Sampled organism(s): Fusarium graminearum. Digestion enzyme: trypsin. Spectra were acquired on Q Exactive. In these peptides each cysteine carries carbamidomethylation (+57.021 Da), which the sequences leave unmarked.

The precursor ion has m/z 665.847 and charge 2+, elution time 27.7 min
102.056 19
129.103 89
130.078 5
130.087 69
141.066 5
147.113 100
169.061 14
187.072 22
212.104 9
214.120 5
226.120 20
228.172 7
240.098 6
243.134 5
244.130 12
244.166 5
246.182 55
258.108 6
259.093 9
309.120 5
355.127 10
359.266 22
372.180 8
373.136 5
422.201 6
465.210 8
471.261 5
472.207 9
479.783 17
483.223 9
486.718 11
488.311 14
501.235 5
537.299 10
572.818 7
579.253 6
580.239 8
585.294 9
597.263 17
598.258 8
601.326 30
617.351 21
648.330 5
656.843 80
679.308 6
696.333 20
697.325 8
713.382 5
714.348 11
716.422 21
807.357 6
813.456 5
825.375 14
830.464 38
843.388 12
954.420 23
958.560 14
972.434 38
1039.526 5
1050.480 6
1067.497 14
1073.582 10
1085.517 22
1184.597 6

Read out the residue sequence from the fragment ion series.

The precursor m/z of 665.847 at charge 2+ translates to a neutral mass of 1329.679 Da.

y ions: C-terminus first, starting mass water plus a proton (19.018):
y1 147.113: +128.095 = K
y2 246.182: +99.069 = V
y3 359.266: +113.084 = L/I
y4 488.311: +129.045 = E
y5 617.351: +129.040 = E
y6 716.422: +99.071 = V
y7 830.464: +114.042 = N
y8 958.560: +128.096 = K
y9 1073.582: +115.022 = D
From the end of the y ladder to the whole peptide (MH+): 257.10 = tentatively A + W, or E + Q, order unknown

b series | from N-terminus | start H+ (1.007):
b ion 187.072: +186.065 = tentatively W, or A + D, or E + G, order unknown
b ion 258.108: +71.036 = A
b ion 373.136: +115.028 = D
b ion 501.235: +128.099 = K
b ion 714.348: +213.113 = tentatively G + R, or N + V, order unknown
b ion 843.388: +129.040 = E
b ion 972.434: +129.046 = E
b ion 1085.517: +113.083 = L/I
b ion 1184.597: +99.080 = V
Mass difference, last b ion to MH+ minus H2O: 128.08 = K

Putting the steps together: {186.065}ADKNVEELVK. This is not a full sequence. L stands for leucine or isoleucine, which have the same mass.

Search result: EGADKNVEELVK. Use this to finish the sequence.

EG weighs 186.064, for the gap of 186.065.
Whole peptide: calculated 1329.678 Da, measured 1329.679.

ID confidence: 99%
Annotated peaks: 102.056 = a1; 129.103 = y1-18; 130.087 = y1-17; 147.113 = y1; 169.061 = b2-18; 187.072 = b2; 214.120 = int(NV); 228.172 = y2-18; 240.098 = b3-18; 243.134 = int(EL); 244.130 = int(DK); 246.182 = y2; 258.108 = b3; 259.093 = int(EE); 355.127 = b4-18; 359.266 = y3; 372.180 = int(EEL); 373.136 = b4; 422.201 = b8^2; 471.261 = int(KNVE); 472.207 = int(NVEE); 479.783 = y8^2; 483.223 = b5-18; 486.718 = b9^2; 488.311 = y4; 501.235 = b5; 537.299 = y9^2; 572.818 = y10^2; 597.263 = b6-18; 598.258 = b6-17; 601.326 = y11^2; 617.351 = y5; 656.843 = prec-18^2; 696.333 = b7-18; 697.325 = b7-17; 714.348 = b7; 716.422 = y6; 825.375 = b8-18; 830.464 = y7; 843.388 = b8; 954.420 = b9-18; 958.560 = y8; 972.434 = b9; 1067.497 = b10-18; 1073.582 = y9; 1085.517 = b10; 1184.597 = b11